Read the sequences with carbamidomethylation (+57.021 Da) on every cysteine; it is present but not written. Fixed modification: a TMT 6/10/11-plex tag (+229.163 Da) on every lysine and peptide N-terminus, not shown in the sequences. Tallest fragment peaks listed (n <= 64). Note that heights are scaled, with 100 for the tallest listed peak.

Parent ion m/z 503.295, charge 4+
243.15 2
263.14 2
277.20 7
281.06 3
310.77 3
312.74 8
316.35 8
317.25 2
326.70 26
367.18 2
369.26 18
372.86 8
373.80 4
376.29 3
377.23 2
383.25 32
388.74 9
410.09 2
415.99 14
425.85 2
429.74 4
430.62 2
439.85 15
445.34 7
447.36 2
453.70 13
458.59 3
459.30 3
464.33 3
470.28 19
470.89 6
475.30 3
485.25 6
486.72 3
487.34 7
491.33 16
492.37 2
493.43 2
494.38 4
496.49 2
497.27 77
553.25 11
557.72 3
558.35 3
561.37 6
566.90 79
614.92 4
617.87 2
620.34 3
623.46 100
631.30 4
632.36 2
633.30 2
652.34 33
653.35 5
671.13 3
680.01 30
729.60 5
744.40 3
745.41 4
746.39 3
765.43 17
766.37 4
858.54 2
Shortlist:
- HGEVILENIRPM[Oxidation]K, probability 0.99
PTMs: oxidation on M12 | Chemical formula: C83[13C]8H154N22[15N]2O24S | Calculated monoisotopic mass: 2009.1498 Da | Matched intensity: 60% | Bonds covered: 10 of 12 | Neutral mass: 2009.151 Da
Fragment ions:
376.29: y1
620.34: y3
388.74: y4++
566.90: y7++
623.46: y8++
415.99: y8+++
680.01: y9++
453.70: y9+++
729.60: y10++
367.18: b1
553.25: b3
652.34: b4
326.70: b4++
765.43: b5
383.25: b5++
439.85: b6++
561.37: b8++
744.40: b11++
653.35: b4 iso1
766.37: b5 iso1

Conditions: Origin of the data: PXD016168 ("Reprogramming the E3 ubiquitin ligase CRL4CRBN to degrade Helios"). The sample was obtained from Homo sapiens. Recorded for this sample: run type: fraction series; strain: Jurkat; material: cells; health: T-cell acute lymphoblastic leukemia cell line; time: 4 hours; tmt channels: vehicle (DMSO) x3, ALV1 1 µM, ALV2 1 µM; fraction: 2. For digestion, trypsin was used. The spectra come from Orbitrap Fusion Lumos, and fragmentation was by CID. The fragment scans are low resolution (about ±0.5 m/z).